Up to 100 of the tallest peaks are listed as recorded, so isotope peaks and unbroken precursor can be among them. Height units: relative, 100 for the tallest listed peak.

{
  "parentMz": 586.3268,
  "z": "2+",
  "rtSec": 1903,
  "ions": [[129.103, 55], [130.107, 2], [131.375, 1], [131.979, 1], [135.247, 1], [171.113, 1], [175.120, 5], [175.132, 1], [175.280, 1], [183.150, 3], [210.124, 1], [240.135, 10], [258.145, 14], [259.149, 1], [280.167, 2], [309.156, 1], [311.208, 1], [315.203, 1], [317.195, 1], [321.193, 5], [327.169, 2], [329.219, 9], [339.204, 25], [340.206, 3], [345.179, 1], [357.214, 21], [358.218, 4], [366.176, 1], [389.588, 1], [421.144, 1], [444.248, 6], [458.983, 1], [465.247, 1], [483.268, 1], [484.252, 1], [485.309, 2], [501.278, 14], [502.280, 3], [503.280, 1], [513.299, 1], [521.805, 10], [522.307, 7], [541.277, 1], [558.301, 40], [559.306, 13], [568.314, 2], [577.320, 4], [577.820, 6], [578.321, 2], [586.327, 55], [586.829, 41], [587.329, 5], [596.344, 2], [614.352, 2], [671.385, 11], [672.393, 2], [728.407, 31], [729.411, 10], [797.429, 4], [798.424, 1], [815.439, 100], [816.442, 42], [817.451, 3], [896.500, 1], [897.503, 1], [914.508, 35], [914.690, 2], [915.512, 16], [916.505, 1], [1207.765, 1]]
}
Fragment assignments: 175.120 [y1], 317.195 [y3], 558.301 [y6], 728.407 [y8], 815.439 [y9], 914.508 [y10], 501.278 [b5], 671.385 [b7], 541.277 [y6-NH3], 797.429 [y9-H2O], 896.500 [y10-H2O], 483.268 [b5-H2O], 484.252 [b5-NH3], 577.820 [prec-NH3^2+], 171.113 [int. GI], 240.135 [int. SGI-H2O], 258.145 [int. SGI], 327.169 [int. PSAA], 357.214 [int. VSGI], 259.149 [int. SGI isotope], 358.218 [int. VSGI isotope], 502.280 [b5 isotope], 503.280 [b5 2nd isotope], 559.306 [y6 isotope], 578.321 [prec-NH3^2+ isotope], 672.393 [b7 isotope], 729.411 [y8 isotope], 816.442 [y9 isotope], 817.451 [y9 2nd isotope], 897.503 [y10-H2O isotope], 915.512 [y10 isotope]
Putative peptide: TRVSGIGPSAAR
Assignment confidence: highly likely
Molecular formula: C48H86N18O16
Monoisotopic mass: 1170.6469 Da
Error: -6.7 ppm
Share of listed intensity explained: 61%
From protein: DNA polymerase beta (POLB, P06746)
Residues: 101-112
Neutral mass: 1170.639 Da

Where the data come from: Source organism: Homo sapiens. MS2 fragmentation method: HCD.